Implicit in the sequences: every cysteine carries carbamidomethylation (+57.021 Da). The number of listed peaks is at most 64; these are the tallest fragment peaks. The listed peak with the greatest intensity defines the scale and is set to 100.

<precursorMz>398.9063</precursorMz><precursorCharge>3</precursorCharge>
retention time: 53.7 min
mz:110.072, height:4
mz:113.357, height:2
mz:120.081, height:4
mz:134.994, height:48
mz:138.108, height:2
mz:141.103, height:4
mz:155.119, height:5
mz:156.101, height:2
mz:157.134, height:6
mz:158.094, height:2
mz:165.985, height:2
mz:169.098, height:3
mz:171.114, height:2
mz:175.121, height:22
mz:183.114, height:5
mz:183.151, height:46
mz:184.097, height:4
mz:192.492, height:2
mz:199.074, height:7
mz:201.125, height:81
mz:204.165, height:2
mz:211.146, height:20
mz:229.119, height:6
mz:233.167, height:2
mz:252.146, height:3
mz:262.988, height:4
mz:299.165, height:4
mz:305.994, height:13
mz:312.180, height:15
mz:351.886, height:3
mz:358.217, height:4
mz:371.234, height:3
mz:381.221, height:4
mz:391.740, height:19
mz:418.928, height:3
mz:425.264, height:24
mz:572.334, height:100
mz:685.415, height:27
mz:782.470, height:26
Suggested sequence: N[Deamidated]LIAPIFLHR - 99%
Molecular formula: C57H91N15O13 | Monoisotopic mass: 1193.6921 Da | Precursor error: +4.2 ppm | Explained intensity: 76% | Backbone bonds with an ion: 7 of 9 | Species: Homo sapiens | Neutral mass: 1193.697 Da
Interpreted peaks: imm H (110.072), imm F (120.081), internal AP-CO (141.103), y1-NH3 (158.094), internal AP (169.098), y1 (175.121), internal PI-CO (183.151), a2 (201.125), internal PI (211.146), b2 (229.119), y2 (312.180), internal PIF (358.217), y6(2+) (391.740), y3 (425.264), y4 (572.334), y5 (685.415), y6 (782.470)

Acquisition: Source species: Homo sapiens. Enzyme used for proteolysis: trypsin. Fragmented using HCD.